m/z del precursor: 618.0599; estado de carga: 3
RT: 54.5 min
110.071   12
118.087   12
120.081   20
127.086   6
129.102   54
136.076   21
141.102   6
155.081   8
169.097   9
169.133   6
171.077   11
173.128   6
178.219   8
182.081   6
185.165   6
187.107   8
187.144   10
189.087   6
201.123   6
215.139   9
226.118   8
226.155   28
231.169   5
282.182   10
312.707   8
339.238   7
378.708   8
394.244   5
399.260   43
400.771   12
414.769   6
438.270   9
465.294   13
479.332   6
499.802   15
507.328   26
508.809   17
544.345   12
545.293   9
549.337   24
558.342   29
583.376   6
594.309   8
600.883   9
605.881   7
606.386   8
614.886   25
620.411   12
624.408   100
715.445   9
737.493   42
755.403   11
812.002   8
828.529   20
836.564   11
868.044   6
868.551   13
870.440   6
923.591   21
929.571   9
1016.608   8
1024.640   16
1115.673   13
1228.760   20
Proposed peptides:
1) KKGKATTITSVLPKPALV (prob. 0.99)
Modified residues: none | Elemental formula: C85H154N22O23 | Calculated mass: 1851.1557 Da | Matched intensity: 75% | From protein: Carbamoyl-phosphate synthase [ammonia], mitochondrial (CPS1, P31327) | Position in protein: 399-416 | Observed mass: 1851.158 Da
Assigned peaks: 624.41 y6+ | 129.10 b2++ | 399.26 y4+ | 737.49 y7+ | 558.34 b11++ | 226.16 internal PK | 507.33 internal PKPAL | 614.89 b12++ | 549.34 b11-H2O++ | 923.59 y9+ | 828.53 b8+ | 1228.76 b12+ | 508.81 b10++ | 1024.64 y10+ | 499.80 b10-H2O++ | 465.29 b9++ | 1115.67 b11+ | 868.55 b17++ M+1 | 118.09 y1+ | 171.08 internal TS-H2O | 836.56 y8+ | 282.18 internal PAL | 187.14 internal TI-CO | 169.10 internal PA | 715.45 b7+ | 215.14 internal TI | 929.57 b9+ | 1016.61 b10+ | 187.11 internal SV | 606.39 b12-H2O++ M+1 | 312.71 y6++ | 605.88 b12-H2O++ | 339.24 internal LPK | 189.09 internal TS | 868.04 b17++ | 141.10 internal PA-CO | 414.77 b8++ | 231.17 y2+ | 394.24 internal PKPA

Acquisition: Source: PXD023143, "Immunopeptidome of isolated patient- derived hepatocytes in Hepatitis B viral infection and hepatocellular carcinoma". Species of origin: Homo sapiens. Sample details: extract: HLA-I bound peptides (immunoprecipitation). Digestion enzyme: none used. Precursors were fragmented using HCD; instrument: Orbitrap Fusion Lumos.